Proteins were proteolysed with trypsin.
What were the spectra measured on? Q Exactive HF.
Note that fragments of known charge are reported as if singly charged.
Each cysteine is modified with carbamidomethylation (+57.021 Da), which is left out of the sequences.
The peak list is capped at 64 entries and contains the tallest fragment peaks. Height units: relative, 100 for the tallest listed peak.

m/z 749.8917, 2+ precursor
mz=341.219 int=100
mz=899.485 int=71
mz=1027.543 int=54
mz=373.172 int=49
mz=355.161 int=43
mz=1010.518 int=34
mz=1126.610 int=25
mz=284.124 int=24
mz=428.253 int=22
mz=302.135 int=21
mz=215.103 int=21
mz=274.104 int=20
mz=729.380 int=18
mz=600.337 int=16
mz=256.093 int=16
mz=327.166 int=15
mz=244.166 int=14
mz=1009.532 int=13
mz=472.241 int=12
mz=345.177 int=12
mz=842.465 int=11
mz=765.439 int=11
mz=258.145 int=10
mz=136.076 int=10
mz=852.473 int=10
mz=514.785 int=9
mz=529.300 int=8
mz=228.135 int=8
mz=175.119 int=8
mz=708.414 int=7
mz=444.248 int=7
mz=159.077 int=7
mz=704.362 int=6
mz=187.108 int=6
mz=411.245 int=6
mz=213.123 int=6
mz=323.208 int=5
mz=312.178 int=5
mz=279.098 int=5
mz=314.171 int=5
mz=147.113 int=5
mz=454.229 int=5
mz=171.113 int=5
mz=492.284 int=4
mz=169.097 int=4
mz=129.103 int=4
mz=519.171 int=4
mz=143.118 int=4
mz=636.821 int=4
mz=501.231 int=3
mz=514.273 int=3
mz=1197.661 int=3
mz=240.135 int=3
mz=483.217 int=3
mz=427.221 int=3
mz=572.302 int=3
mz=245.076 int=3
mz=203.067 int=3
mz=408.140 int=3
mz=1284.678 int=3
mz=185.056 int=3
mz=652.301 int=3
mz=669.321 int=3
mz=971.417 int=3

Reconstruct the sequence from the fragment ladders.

With a charge of 2+, the precursor at m/z 749.8917 amounts to 1497.769 Da as a neutral molecule.

For the y series, read from the C-terminus and start from water plus a proton (19.018):
y1 147.113: +128.095 = K
y2 244.166: +97.053 = P
y3 341.219: +97.053 = P
y4 428.253: +87.034 = S
y5 529.300: +101.047 = T
y6 600.337: +71.037 = A
y7 729.380: +129.043 = E
y8 842.465: +113.085 = L/I
y9 899.485: +57.020 = G
y10 1027.543: +128.058 = Q
y11 1126.610: +99.067 = V
y12 1197.661: +71.051 = A
y13 1284.678: +87.017 = S
From the final y ion to the whole peptide (MH+): 214.10 = a mass that would fit D + V

The b series is read from the N-terminus and starts from a proton (1.007):
b2 215.103: +214.096 = a mass that would fit D + V
b3 302.135: +87.032 = S
b4 373.172: +71.037 = A
b5 472.241: +99.069 = V

Putting the steps together: [214.096]SAVQGLEATSPPK. This is not a full sequence. Each L may be isoleucine.

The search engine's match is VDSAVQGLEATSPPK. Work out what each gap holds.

VD accounts for the 214.096 gap (calc. 214.095).
Its calculated mass is 1497.767 Da, and the precursor gives 1497.769.

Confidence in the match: 0.99
Ions assigned: 341.219 y3+, 899.485 y9+, 1027.543 y10+, 373.172 b4+, 355.161 b4-H2O+, 1010.518 y10-NH3+, 1126.610 y11+, 284.124 b3-H2O+, 428.253 y4+, 302.135 b3+, 215.103 b2+, 274.104 internal DSA, 729.380 y7+, 600.337 y6+, 256.093 internal DSA-H2O, 244.166 y2+, 1009.532 y10-H2O+, 472.241 b5+, 345.177 a4+, 842.465 y8+, 258.145 internal SAV, 529.300 y5+, 228.135 internal VQ, 444.248 a5+, 159.077 internal SA, 187.108 a2+, 323.208 y3-H2O+, 314.171 internal LEA, 147.113 y1+, 454.229 b5-H2O+, 171.113 internal AV, 129.103 y1-H2O+, 143.118 internal AV-CO, 514.273 y10++, 1197.661 y12+, 240.135 internal SAV-H2O, 203.067 internal DS, 1284.678 y13+, 185.056 internal DS-H2O